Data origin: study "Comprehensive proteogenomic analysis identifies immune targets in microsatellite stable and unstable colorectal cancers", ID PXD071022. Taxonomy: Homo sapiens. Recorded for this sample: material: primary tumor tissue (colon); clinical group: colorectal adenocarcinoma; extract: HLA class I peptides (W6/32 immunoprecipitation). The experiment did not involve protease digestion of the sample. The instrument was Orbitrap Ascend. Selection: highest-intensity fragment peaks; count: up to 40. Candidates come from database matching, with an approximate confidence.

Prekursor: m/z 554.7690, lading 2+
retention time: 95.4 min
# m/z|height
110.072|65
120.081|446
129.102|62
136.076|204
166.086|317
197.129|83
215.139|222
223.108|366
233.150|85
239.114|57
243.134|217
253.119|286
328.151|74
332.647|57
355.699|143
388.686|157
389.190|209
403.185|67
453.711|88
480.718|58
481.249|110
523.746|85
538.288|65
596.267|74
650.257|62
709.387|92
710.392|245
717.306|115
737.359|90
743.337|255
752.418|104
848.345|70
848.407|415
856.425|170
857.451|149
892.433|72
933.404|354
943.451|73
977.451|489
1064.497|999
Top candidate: LHSEEFLSF [very high]
Molecular formula: C52H73N11O16 | Matched intensity: 23% | Cleavages seen: 4 of 8 | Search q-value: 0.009 | Protein match: Cytoplasmic dynein 1 intermediate chain 2 (DYNC1I2, Q13409) | Residues: 217-225 | Measured neutral mass: 1107.523 Da | Residues the ladder does not order: L1-E5
Assignments: 110.072 = H immonium; 120.081 = F immonium; 166.086 = y1; 253.119 = y2; 596.267 = b5; 743.337 = b6; 856.425 = b7; 943.451 = b8